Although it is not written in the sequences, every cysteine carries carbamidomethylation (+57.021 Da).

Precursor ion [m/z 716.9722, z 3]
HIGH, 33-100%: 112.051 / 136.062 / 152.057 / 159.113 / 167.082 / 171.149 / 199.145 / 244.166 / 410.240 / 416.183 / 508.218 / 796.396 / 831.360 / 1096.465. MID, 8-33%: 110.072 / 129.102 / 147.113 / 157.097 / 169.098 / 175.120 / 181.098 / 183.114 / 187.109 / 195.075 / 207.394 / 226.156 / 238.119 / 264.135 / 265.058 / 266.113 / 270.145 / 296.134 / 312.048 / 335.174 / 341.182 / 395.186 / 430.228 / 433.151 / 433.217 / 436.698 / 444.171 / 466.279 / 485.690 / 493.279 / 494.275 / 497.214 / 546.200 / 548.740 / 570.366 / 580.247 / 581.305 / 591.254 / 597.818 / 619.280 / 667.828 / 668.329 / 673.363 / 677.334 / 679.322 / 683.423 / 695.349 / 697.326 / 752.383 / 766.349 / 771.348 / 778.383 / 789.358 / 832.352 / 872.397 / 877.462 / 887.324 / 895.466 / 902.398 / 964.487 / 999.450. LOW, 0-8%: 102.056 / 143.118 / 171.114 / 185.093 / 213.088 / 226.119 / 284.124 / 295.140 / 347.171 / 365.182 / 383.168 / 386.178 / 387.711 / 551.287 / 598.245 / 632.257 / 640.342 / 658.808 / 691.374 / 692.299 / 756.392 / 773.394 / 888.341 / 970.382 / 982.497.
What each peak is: 147.11 y1, 244.17 y2, 508.22 y4, 444.17 y7^2, 199.15 b2, 494.28 b5, 581.31 b6, 695.35 b7, 796.40 b8, 895.47 b9, 982.50 b10, 129.10 y1-18, 226.16 y2-18, 157.10 y3-98^2, 410.24 y4-98, 591.25 y5-98, 296.13 y5-98^2, 692.30 y6-98, 789.36 y7-98, 485.69 y8-98^2, 888.34 y15-17^2, 677.33 b7-18, 778.38 b8-18, 877.46 b9-18, 964.49 b10-18, 171.15 a2, 466.28 a5, 383.17 internal TGHS, 110.07 imm. H
Suggested sequence: VVTGHSNTVSVT(+79.97)PTT(+79.97)PS(+79.97)PK [very likely, 90%]
Theoretical neutral mass: 2147.8942 Da
Precursor error: +0.2 ppm
Bonds covered: 11 of 18
Measured neutral mass: 2147.895 Da

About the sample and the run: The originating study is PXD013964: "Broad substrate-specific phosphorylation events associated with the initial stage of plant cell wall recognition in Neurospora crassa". Source organism: Neurospora crassa. Recorded for this sample: strain: FGSC 2489; genotype: wild type; medium: Vogel's salts, pre-grown on 2% sucrose; treatment: D-glucose; dose: 2 mM; time: 2 minute; extract: IMAC phosphopeptide enrichment. For these measurements the instrument was Q Exactive.